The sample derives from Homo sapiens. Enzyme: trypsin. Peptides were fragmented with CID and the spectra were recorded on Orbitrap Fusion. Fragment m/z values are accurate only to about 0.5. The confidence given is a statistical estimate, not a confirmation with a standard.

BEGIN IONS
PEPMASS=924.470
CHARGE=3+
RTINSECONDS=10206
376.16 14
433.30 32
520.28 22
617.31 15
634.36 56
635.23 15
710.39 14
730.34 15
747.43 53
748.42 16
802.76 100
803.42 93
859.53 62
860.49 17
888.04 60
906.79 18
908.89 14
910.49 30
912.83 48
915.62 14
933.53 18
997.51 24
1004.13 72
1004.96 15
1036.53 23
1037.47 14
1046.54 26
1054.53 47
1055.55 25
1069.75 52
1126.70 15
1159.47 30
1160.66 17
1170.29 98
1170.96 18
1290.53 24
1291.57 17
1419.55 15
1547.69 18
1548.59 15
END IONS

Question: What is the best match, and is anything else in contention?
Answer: (tmt)-EQVC(cam)NWLMEQGLGSYLNSGK(tmt) [very strong]

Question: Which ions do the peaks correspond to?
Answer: y1 = 376.16; y2 = 433.30; y3 = 520.28; y4-NH3 = 617.31; y4 = 634.36; y4 iso1 = 635.23; b9²⁺ = 710.39; y5-NH3 = 730.34; y5 = 747.43; y5 iso1 = 748.42; b11²⁺ = 802.76; b12²⁺ = 859.53; b13²⁺ = 888.04; y6 = 910.49; y7 = 997.51; b15-H2O²⁺ = 1004.13; y8-H2O = 1036.53; b6 = 1046.54; y8 = 1054.53; y8 iso1 = 1055.55; b16²⁺ = 1069.75; b17²⁺ = 1126.70; b7 = 1159.47; b7 iso1 = 1160.66; b18²⁺ = 1170.29; b8 = 1290.53; b8 iso1 = 1291.57; b9 = 1419.55; b10 = 1547.69; b10 iso1 = 1548.59